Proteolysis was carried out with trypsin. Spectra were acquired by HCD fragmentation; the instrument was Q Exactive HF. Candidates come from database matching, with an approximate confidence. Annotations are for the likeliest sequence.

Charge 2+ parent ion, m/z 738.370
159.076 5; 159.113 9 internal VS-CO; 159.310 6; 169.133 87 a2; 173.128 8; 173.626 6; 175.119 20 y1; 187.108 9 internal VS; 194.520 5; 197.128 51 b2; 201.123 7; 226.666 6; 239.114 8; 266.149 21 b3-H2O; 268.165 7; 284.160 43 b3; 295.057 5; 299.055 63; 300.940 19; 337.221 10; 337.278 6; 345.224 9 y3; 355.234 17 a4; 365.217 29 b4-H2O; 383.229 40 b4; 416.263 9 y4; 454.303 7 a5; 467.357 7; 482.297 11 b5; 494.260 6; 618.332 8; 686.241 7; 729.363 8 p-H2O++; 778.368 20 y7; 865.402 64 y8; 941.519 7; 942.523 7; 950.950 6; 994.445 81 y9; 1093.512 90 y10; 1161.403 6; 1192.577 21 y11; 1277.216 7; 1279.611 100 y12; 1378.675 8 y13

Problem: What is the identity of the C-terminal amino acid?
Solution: The residue is arginine (R).

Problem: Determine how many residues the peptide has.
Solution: 14 residues.

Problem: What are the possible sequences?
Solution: PVSVVESC(cam)AMAAVR (confidence 0.99)